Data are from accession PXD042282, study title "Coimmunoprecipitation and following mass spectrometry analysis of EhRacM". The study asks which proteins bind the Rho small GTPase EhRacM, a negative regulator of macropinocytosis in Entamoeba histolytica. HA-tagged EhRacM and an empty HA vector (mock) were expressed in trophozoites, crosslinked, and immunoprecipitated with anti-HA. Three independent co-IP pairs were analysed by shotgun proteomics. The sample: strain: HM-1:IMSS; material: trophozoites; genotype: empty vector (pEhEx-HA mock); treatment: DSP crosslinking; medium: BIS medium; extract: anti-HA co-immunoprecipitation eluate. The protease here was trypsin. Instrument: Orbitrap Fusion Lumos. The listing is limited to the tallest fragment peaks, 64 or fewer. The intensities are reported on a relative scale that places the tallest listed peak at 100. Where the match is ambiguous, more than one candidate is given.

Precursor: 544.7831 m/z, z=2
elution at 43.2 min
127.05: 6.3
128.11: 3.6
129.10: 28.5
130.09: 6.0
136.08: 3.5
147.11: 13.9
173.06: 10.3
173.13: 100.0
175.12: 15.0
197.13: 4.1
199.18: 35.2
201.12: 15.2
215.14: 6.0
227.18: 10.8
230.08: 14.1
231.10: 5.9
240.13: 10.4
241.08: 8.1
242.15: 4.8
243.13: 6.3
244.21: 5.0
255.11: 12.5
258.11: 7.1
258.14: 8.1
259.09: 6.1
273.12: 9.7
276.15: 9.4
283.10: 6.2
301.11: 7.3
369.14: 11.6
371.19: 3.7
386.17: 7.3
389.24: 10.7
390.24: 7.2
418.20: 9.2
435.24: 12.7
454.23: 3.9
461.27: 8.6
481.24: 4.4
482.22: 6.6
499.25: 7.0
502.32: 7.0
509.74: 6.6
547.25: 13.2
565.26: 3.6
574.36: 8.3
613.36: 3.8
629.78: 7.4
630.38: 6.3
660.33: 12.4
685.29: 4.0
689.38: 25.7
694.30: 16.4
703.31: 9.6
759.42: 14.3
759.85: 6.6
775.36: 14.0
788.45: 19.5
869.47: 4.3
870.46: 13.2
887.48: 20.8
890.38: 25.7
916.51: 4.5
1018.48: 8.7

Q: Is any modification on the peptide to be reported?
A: No, nothing to report.

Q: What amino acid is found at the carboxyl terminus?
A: Residue: lysine (K).

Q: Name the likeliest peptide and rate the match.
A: GDGAVDLAGSVK
Certainty: 99%

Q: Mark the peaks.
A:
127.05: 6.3 n/a
128.11: 3.6 n/a
129.10: 28.5 y1-H2O
130.09: 6.0 y1-NH3
136.08: 3.5 n/a
147.11: 13.9 y1
173.06: 10.3 b2
173.13: 100.0 n/a
175.12: 15.0 n/a
197.13: 4.1 n/a
199.18: 35.2 n/a
201.12: 15.2 n/a
215.14: 6.0 n/a
227.18: 10.8 n/a
230.08: 14.1 b3
231.10: 5.9 n/a
240.13: 10.4 n/a
241.08: 8.1 n/a
242.15: 4.8 n/a
243.13: 6.3 n/a
244.21: 5.0 n/a
255.11: 12.5 n/a
258.11: 7.1 n/a
258.14: 8.1 n/a
259.09: 6.1 n/a
273.12: 9.7 a4
276.15: 9.4 n/a
283.10: 6.2 b4-H2O
301.11: 7.3 b4
369.14: 11.6 n/a
371.19: 3.7 n/a
386.17: 7.3 n/a
389.24: 10.7 n/a
390.24: 7.2 y4
418.20: 9.2 n/a
435.24: 12.7 n/a
454.23: 3.9 n/a
461.27: 8.6 y5
481.24: 4.4 n/a
482.22: 6.6 n/a
499.25: 7.0 n/a
502.32: 7.0 n/a
509.74: 6.6 n/a
547.25: 13.2 n/a
565.26: 3.6 n/a
574.36: 8.3 y6
613.36: 3.8 n/a
629.78: 7.4 n/a
630.38: 6.3 n/a
660.33: 12.4 n/a
685.29: 4.0 n/a
689.38: 25.7 y7
694.30: 16.4 n/a
703.31: 9.6 n/a
759.42: 14.3 n/a
759.85: 6.6 n/a
775.36: 14.0 n/a
788.45: 19.5 y8
869.47: 4.3 n/a
870.46: 13.2 n/a
887.48: 20.8 n/a
890.38: 25.7 n/a
916.51: 4.5 y10
1018.48: 8.7 n/a
Probable co-eluting peptide: LLEEEKDDLEQDR (3+), giving y1 175.12; b2 227.18; y3 418.20; y4 547.25; y5 660.33; y6 775.36; y7 890.38; y8 1018.48